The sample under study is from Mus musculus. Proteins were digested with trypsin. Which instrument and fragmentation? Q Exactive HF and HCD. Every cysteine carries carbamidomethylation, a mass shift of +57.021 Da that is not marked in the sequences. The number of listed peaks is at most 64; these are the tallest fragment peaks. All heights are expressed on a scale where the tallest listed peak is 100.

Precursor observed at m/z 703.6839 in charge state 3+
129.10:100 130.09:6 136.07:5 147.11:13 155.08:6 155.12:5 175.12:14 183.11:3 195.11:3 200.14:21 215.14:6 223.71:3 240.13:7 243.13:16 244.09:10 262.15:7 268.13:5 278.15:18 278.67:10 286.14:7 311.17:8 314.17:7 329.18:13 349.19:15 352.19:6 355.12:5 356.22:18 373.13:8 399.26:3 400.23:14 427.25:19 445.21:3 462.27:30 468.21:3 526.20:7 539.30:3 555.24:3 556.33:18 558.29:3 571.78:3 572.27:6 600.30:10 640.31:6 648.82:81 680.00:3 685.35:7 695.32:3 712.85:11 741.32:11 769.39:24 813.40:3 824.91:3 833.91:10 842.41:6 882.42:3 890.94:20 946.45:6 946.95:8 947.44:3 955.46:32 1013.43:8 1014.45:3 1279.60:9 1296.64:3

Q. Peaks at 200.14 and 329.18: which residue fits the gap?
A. Observed 129.04, residue mass 129.04, matched to glutamate (E).

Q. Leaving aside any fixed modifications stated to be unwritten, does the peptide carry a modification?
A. Negative.

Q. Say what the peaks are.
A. y(1) = 175.12, y(4) = 400.23, y(5) = 556.33, y(5)²⁺ = 278.67, y(10)²⁺ = 571.78, y(11)²⁺ = 600.30, y(12) = 1296.64, y(12)²⁺ = 648.82, y(13)²⁺ = 712.85, y(14)²⁺ = 769.39, y(15)²⁺ = 833.91, y(16)²⁺ = 890.94, y(17)²⁺ = 955.46, y(18)³⁺ = 680.00, b(2) = 200.14, b(3) = 329.18, b(6) = 685.35, b(7) = 813.40, y(5)-NH3 = 539.30, y(8)-NH3 = 842.41, y(12)-NH3 = 1279.60, y(12)-NH3²⁺ = 640.31, y(15)-H2O²⁺ = 824.91, y(16)-NH3²⁺ = 882.42, y(17)-H2O²⁺ = 946.45, y(17)-NH3²⁺ = 946.95, b(2)-NH3 = 183.11, b(3)-H2O = 311.17, b(5)-NH3 = 555.24, internal PG = 155.08, internal EL-CO = 215.14, internal EL = 243.13, internal EN = 244.09, internal ENE-H2O = 355.12, internal ENE = 373.13

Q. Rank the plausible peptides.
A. AKENELQPGPWSTDRPAGR, 0.99